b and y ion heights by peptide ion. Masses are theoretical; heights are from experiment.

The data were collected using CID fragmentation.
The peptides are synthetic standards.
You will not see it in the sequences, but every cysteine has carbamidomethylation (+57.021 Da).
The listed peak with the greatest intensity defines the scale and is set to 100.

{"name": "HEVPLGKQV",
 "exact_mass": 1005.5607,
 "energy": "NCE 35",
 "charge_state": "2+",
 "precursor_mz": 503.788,
 "peaks": [[246.1448, 19, "y2"], [267.1088, 45, "b2"], [366.1772, 50, "b3"], [374.2398, 4, "y3"], [381.2189, 4, "b7(2+)"], [431.2613, 15, "y4"], [435.2582, 3, "y8(2+)"], [445.2481, 56, "b8(2+)"], [463.2299, 3, "b4"], [544.3453, 2, "y5"], [576.3140, 20, "b5"], [633.3355, 20, "b6"], [641.3981, 78, "y6"], [740.4665, 46, "y7"], [761.4304, 100, "b7"], [869.5091, 11, "y8"], [889.4890, 1, "b8"]]}

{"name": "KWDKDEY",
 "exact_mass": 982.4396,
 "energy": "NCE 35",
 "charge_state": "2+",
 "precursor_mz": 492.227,
 "peaks": [[182.0812, 19, "y1"], [311.1237, 4, "y2"], [315.1815, 5, "b2"], [335.1400, 2, "y5(2+)"], [337.1689, 6, "b5(2+)"], [401.6901, 34, "b6(2+)"], [426.1507, 4, "y3"], [428.1796, 6, "y6(2+)"], [430.2085, 14, "b3"], [554.2457, 12, "y4"], [558.3035, 8, "b4"], [669.2726, 41, "y5"], [673.3304, 9, "b5"], [802.3730, 21, "b6"], [855.3519, 100, "y6"]]}

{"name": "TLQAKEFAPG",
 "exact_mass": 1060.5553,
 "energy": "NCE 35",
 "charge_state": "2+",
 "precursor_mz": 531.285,
 "peaks": [[173.0921, 33, "y2"], [215.1390, 5, "b2"], [244.1292, 4, "y3"], [343.1976, 3, "b3"], [414.2347, 5, "b4"], [424.2191, 31, "y8(2+)"], [445.2425, 1, "b8(2+)"], [480.7611, 3, "y9(2+)"], [493.7689, 7, "b9(2+)"], [648.3351, 4, "y6"], [671.3723, 2, "b6"], [719.3723, 12, "y7"], [818.4407, 12, "b7"], [847.4308, 19, "y8"], [889.4778, 100, "b8"]]}

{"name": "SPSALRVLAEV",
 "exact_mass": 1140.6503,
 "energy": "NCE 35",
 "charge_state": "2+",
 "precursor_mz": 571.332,
 "peaks": [[185.0921, 3, "b2"], [247.1288, 7, "y2"], [272.1241, 1, "b3"], [318.1660, 21, "y3"], [343.1612, 3, "b4"], [412.7531, 6, "b8(2+)"], [431.2500, 3, "y4"], [448.2716, 8, "b9(2+)"], [456.2453, 6, "b5"], [479.2900, 1, "y9(2+)"], [512.7929, 100, "b10(2+)"], [527.8164, 5, "y10(2+)"], [530.3184, 4, "y5"], [612.3464, 7, "b6"], [686.4196, 8, "y6"], [711.4148, 11, "b7"], [799.5036, 8, "y7"], [824.4988, 67, "b8"], [870.5407, 3, "y8"], [895.5359, 34, "b9"], [957.5728, 6, "y9"], [1024.5786, 9, "b10"]]}

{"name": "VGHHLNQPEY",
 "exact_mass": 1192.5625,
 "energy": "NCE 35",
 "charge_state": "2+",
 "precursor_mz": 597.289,
 "peaks": [[294.1561, 2, "b3"], [311.1237, 2, "y2"], [393.7039, 6, "b7(2+)"], [408.1765, 58, "y3"], [431.2150, 3, "b4"], [442.2303, 10, "b8(2+)"], [506.7516, 100, "b9(2+)"], [519.2436, 7, "y8(2+)"], [536.2351, 5, "y4"], [544.2991, 7, "b5"], [547.7543, 1, "y9(2+)"], [650.2780, 3, "y5"], [658.3420, 15, "b6"], [763.3621, 2, "y6"], [786.4006, 98, "b7"], [883.4533, 2, "b8"], [900.4210, 4, "y7"], [1012.4959, 3, "b9"]]}